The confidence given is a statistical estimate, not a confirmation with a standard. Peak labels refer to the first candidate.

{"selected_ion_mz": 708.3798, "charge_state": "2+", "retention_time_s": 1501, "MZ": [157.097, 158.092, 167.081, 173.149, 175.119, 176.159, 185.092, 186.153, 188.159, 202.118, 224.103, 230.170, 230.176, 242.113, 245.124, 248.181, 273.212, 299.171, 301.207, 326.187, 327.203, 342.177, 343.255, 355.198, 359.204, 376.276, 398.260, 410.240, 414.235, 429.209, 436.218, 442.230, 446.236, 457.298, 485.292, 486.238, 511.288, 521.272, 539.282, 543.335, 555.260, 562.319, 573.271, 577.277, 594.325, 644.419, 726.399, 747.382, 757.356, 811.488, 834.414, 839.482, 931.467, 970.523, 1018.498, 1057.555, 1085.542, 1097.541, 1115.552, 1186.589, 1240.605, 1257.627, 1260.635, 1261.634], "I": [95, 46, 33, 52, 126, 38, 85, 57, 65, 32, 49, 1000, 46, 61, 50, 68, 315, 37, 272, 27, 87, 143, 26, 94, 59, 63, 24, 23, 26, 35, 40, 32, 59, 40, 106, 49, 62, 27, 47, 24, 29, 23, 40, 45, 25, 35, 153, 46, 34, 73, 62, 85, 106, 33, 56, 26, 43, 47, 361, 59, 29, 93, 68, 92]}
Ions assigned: 157.097 = internal PS-CO, 158.092 = y1-NH3, 167.081 = internal PS-H2O, 175.119 = y1, 185.092 = internal PS, 224.103 = internal PSG-H2O, 230.170 = cleaved tag, 242.113 = internal PSG, 245.124 = y2-NH3, 273.212 = a1, 301.207 = b1, 342.177 = y3-NH3, 355.198 = internal PSGL, 359.204 = y3, 398.260 = b2, 429.209 = y4-NH3, 446.236 = y4, 457.298 = a3, 485.292 = b3, 486.238 = internal PSGLM, 539.282 = internal PSPSGL, 573.271 = internal PSGLMS, 577.277 = y5, 726.399 = b6, 747.382 = y7, 811.488 = a7, 834.414 = y8, 839.482 = b7, 931.467 = y9, 970.523 = b8, 1018.498 = y10, 1057.555 = b9, 1097.541 = y11-H2O, 1115.552 = y11
Call: [+229.1629]-APSPSGLMSPSR
Certainty: confident
Mods: a TMT 6/10/11-plex tag on the N-terminus; Calculated monoisotopic mass: 1414.7441 Da; Share of listed intensity explained: 74%; Bond coverage: 10 of 11; Protein: Calmodulin regulated spectrin-associated protein family, member 3 (Camsap3, A0A8I6AHT4); Location: 1104-1115; Observed mass: 1414.745 Da

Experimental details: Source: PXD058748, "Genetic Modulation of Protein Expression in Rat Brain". The sample was sourced from Rattus norvegicus. Sample conditions: material: whole brain. The peptides come from proteins digested with trypsin. Spectra were recorded on Orbitrap Fusion using HCD fragmentation.